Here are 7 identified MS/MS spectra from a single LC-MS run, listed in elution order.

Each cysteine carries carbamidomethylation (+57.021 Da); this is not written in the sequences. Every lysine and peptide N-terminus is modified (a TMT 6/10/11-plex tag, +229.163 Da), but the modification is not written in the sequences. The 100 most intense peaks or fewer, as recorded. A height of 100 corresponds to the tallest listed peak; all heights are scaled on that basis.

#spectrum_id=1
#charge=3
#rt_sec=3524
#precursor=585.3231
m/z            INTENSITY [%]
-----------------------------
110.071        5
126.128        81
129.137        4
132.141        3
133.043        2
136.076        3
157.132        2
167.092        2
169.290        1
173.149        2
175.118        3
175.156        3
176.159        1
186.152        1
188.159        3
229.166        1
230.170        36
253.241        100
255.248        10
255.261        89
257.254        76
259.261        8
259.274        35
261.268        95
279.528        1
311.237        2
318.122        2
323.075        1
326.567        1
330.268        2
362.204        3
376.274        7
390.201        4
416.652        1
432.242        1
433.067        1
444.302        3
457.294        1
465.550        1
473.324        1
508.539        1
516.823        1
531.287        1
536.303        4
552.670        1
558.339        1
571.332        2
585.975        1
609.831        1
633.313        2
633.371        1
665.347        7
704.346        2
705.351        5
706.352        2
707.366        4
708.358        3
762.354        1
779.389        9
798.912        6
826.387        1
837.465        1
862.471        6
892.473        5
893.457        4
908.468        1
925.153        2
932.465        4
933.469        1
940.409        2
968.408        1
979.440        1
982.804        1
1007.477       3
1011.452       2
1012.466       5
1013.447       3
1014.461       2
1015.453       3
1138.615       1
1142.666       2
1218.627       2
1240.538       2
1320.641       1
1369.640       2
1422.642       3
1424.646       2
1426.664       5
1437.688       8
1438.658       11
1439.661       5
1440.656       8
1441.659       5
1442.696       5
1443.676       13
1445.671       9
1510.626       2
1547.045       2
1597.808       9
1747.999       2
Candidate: CKDINECK
Certainty: probable, 90%
Elemental formula: C65[13C]12H131N16[15N]3O22S2
Matched intensity: 20%
Protein match: Fibrillin 1 (MGAL_10B036187, A0A8B6GUZ8)
Taxon: Mytilus galloprovincialis
Identified fragments: 376.274 is y1, 536.303 is y2, 665.347 is y3, 779.389 is y4, 892.473 is y5, 390.201 is b1, 609.831 is b6^2, 762.354 is y4-NH3, 362.204 is a1, 133.043 is immonium C(cam), 230.170 is whole tag, 126.128 is tag reporter, 129.137 is tag reporter

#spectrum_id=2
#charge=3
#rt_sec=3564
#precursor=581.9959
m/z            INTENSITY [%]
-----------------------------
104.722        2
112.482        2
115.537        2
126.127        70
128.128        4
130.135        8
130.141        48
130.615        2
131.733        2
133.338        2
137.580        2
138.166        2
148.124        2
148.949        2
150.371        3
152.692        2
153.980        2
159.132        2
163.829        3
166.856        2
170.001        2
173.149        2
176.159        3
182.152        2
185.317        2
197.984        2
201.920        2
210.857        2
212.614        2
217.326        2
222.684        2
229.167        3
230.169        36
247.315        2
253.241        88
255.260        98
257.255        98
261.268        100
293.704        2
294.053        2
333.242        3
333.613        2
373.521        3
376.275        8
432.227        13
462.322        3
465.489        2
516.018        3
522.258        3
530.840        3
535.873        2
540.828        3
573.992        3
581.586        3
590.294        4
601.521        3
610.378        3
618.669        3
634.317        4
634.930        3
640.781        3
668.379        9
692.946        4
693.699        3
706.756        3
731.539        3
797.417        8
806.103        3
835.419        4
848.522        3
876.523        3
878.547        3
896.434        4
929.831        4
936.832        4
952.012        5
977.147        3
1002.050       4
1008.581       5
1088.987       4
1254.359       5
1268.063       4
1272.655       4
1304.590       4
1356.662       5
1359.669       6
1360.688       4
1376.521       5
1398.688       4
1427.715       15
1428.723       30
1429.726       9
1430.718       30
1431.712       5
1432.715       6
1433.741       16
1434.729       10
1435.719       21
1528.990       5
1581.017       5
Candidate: SDSAKEYEK
Certainty: probable, 90%
Elemental formula: C68[13C]12H129N14[15N]3O25
Matched intensity: 22%
Identified fragments: 376.275 is y1, 668.379 is y3, 797.417 is y4, 432.227 is b2, 590.294 is b4, 230.169 is whole tag, 126.127 is tag reporter, 128.128 is tag reporter, 130.135 is tag reporter, 130.141 is tag reporter

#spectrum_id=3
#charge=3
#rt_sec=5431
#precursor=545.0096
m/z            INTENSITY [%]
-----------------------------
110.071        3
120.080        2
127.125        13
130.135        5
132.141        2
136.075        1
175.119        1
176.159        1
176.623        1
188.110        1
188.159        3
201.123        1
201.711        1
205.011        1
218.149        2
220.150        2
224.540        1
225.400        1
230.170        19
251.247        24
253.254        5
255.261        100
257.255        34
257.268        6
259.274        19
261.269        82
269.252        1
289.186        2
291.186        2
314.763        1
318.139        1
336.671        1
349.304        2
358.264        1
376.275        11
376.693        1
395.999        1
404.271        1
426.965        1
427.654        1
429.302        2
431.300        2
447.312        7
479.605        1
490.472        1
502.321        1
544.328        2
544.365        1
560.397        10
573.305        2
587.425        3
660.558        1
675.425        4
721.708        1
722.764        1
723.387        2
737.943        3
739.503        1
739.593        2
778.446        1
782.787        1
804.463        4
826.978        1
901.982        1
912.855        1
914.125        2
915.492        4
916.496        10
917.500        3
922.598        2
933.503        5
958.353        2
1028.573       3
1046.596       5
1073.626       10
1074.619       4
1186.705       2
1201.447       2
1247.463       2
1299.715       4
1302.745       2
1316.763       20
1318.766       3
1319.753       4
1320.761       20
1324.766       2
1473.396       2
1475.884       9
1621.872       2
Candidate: KLEEDLAK
Certainty: secure, 99%
Elemental formula: C65[13C]12H132N13[15N]3O21
Matched intensity: 22%
Protein match: Myosin heavy chain 6/7 (MGAL_10B042719, A0A8B6H7X6)
Taxon: Mytilus galloprovincialis
Identified fragments: 376.275 is y1, 447.312 is y2, 560.397 is y3, 675.425 is y4, 804.463 is y5, 933.503 is y6, 1046.596 is y7, 587.425 is b1, 1073.626 is b5, 1186.705 is b6, 358.264 is y1-H2O, 429.302 is y2-H2O, 915.492 is y6-H2O, 916.496 is y6-NH3, 1028.573 is y7-H2O, 230.170 is whole tag, 127.125 is tag reporter, 130.135 is tag reporter, 917.500 is y6-NH3 13C

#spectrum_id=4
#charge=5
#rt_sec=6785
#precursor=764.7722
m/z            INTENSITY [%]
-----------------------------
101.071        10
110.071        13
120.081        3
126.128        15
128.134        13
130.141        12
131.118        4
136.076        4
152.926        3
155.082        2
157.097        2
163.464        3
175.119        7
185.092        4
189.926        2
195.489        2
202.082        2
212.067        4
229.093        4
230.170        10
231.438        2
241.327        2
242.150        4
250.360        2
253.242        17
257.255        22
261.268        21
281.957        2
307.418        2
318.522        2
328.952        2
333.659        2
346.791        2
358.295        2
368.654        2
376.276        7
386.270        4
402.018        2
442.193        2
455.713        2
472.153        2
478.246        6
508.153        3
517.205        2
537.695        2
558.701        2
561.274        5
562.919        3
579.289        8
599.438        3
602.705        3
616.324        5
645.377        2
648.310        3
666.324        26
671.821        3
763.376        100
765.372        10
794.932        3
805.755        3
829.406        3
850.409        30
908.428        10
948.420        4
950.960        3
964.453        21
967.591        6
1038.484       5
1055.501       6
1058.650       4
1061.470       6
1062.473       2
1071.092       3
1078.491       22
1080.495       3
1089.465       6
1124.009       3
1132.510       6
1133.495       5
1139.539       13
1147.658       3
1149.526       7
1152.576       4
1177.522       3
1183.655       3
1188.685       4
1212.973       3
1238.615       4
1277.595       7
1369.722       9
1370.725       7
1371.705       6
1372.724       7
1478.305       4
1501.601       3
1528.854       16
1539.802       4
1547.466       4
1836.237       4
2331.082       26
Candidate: RDDYEFHTGKSEYEDVLQANNSPSTMTAR
Certainty: secure, 99%
Elemental formula: C157[13C]8H253N43[15N]2O57S
Matched intensity: 44%
Protein match: Leucyl aminopeptidase (MGAL_10B063438, A0A8B6EFR5)
Taxon: Mytilus galloprovincialis
Identified fragments: 175.119 is y1, 478.246 is y4, 579.289 is y5, 666.324 is y6, 333.659 is y6^2, 850.409 is y8, 964.453 is y9, 1078.491 is y10, 1149.526 is y11, 1277.595 is y12, 386.270 is b1, 616.324 is b3, 908.428 is b5, 1055.501 is b6, 2331.082 is b15, 561.274 is y5-H2O, 648.310 is y6-H2O, 1061.470 is y10-NH3, 1132.510 is y11-NH3, 242.150 is b2-H2O^2, 1038.484 is b6-NH3, 157.097 is int. SP-CO, 185.092 is int. SP, 202.082 is int. NS, 229.093 is int. NN, 101.071 is immonium Q, 110.071 is immonium H, 120.081 is immonium F, 136.076 is immonium Y, 230.170 is whole tag, 126.128 is tag reporter, 128.134 is tag reporter, 130.141 is tag reporter, 1062.473 is y10-NH3 13C

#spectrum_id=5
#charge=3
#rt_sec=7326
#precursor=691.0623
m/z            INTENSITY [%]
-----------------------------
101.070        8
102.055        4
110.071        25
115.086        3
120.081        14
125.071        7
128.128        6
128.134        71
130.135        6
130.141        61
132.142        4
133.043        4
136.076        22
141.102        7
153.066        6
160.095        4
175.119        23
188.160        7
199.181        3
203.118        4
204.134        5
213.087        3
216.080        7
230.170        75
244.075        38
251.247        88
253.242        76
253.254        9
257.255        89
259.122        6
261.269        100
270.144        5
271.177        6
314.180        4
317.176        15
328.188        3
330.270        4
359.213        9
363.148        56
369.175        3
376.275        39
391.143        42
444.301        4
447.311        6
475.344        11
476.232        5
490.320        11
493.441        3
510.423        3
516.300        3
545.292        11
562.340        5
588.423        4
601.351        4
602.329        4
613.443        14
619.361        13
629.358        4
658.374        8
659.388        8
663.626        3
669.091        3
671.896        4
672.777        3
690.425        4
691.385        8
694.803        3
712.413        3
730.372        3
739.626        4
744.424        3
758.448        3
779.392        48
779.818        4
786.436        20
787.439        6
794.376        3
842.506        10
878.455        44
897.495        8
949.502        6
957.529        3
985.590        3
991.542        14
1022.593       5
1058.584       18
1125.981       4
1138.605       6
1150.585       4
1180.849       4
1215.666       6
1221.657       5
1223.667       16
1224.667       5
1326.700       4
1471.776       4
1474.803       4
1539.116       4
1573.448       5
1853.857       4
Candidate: TLREQGVTDNDVLLLR
Certainty: probable, 90%
Elemental formula: C86[13C]4H156N25[15N]O29
Matched intensity: 27%
Protein match: Talin (MGAL_10B081162, A0A8B6F0P5)
Taxon: Mytilus galloprovincialis
Identified fragments: 175.119 is y1, 613.443 is y5, 842.506 is y7, 957.529 is y8, 1058.584 is y9, 1471.776 is y13, 444.301 is b2, 779.392 is b12^2, 271.177 is y2-NH3, 712.413 is b4-NH3, 897.495 is b6-NH3, 1326.700 is b10-NH3, 101.070 is immonium Q, 102.055 is immonium E, 230.170 is whole tag, 128.128 is tag reporter, 128.134 is tag reporter, 130.135 is tag reporter, 130.141 is tag reporter

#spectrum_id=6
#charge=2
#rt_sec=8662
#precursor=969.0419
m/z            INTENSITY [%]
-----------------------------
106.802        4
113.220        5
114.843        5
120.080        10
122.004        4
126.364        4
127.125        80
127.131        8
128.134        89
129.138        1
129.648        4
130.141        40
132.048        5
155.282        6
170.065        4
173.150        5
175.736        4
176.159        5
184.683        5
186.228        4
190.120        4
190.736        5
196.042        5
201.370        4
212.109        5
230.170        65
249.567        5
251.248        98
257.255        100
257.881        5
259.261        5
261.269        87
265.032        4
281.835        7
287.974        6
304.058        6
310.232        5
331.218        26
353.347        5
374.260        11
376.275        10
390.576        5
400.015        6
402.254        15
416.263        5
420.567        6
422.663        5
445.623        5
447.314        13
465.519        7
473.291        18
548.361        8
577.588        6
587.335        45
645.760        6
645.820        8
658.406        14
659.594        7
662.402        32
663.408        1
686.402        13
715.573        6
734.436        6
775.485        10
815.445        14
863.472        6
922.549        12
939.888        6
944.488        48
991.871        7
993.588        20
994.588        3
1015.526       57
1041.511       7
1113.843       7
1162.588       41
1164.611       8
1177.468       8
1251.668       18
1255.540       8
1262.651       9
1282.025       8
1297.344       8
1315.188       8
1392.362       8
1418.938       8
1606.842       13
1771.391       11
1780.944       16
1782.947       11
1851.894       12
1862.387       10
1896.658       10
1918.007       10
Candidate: TAANVEEAFINTAK
Certainty: secure, 99%
Elemental formula: C80[13C]8H143N19[15N]2O27
Matched intensity: 52%
Protein match: Beta-galactosidase (MGAL_10B090828, A0A8B6G6H2)
Taxon: Mytilus galloprovincialis
Identified fragments: 376.275 is y1, 447.314 is y2, 548.361 is y3, 662.402 is y4, 775.485 is y5, 922.549 is y6, 993.588 is y7, 1251.668 is y9, 1606.842 is y13, 331.218 is b1, 402.254 is b2, 473.291 is b3, 587.335 is b4, 686.402 is b5, 815.445 is b6, 944.488 is b7, 1015.526 is b8, 1162.588 is b9, 374.260 is a2, 658.406 is a5, 120.080 is immonium F, 230.170 is whole tag, 127.125 is tag reporter, 127.131 is tag reporter, 128.134 is tag reporter, 129.138 is tag reporter, 130.141 is tag reporter, 663.408 is y4 13C, 994.588 is y7 13C

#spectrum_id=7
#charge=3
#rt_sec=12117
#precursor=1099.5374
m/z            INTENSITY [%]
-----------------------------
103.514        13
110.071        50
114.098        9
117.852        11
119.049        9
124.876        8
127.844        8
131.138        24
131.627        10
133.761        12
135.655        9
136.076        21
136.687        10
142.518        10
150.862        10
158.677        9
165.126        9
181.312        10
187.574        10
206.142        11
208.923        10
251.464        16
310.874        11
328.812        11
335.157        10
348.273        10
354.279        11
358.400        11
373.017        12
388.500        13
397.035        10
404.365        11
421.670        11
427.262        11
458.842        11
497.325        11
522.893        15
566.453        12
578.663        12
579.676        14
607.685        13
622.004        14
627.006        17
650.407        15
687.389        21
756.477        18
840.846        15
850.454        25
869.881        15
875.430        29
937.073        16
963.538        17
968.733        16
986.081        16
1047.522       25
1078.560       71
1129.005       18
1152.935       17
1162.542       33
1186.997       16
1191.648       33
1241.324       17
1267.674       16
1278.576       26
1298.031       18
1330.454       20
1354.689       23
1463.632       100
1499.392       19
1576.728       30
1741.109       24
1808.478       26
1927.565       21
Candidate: LQTDYIDLYQTHLWDDATPIEETMR
Certainty: probable, 90%
Elemental formula: C144[13C]4H223N34[15N]O48S
Matched intensity: 39%
Identified fragments: 875.430 is y7, 1047.522 is y9, 1162.542 is y10, 1463.632 is y12, 1576.728 is y13, 687.389 is b4, 850.454 is b5, 963.538 is b6, 1078.560 is b7, 1191.648 is b8, 1354.689 is b9, 110.071 is immonium H, 136.076 is immonium Y, 131.138 is tag reporter

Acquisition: The sample under study is from Mytilus galloprovincialis. Experimental condition: run type: fraction series; material: gills; mixed conditions: control, solvent control (acetone) and TDCPP 10 µg/L at 7 and 28 days; extract: high pH reversed-phase peptide fraction; fraction: fraction 4. Enzyme used for proteolysis: trypsin. Instrument for these spectra: LTQ Orbitrap Elite.